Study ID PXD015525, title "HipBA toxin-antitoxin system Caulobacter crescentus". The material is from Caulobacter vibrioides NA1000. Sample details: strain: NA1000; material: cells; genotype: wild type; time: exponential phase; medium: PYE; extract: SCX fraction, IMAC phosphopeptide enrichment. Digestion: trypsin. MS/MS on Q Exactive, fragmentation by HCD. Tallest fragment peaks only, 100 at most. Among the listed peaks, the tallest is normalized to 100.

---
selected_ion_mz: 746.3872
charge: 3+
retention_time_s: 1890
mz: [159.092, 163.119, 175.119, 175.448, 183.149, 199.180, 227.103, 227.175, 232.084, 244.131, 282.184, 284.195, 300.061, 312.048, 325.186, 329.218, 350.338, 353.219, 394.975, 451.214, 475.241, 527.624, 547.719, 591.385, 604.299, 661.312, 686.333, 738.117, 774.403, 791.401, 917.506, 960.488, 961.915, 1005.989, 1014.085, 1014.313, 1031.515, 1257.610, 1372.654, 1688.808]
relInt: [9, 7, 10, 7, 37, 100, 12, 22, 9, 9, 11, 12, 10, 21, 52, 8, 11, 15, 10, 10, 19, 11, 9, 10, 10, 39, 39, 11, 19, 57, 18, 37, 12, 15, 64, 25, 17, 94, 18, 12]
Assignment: LLGSVGEPINPEAWLWYHR
Certainty: 50%
Close rivals: ILGSVGEPINPEAWLWYHR, probability 50%
Precursor neutral mass: 2236.140 Da
Assignments for the leading candidate: 159.09 -> W immonium | 175.12 -> y1 | 199.18 -> a2 | 227.10 -> EP internal | 227.18 -> b2 | 244.13 -> GSV internal | 284.20 -> b3 | 325.19 -> PIN internal | 353.22 -> b4-18 | 475.24 -> y3 | 661.31 -> y4 | 686.33 -> y10(2+) | 774.40 -> y5 | 791.40 -> y12(2+) | 960.49 -> y6 | 1005.99 -> y17(2+) | 1031.52 -> y7 | 1257.61 -> y9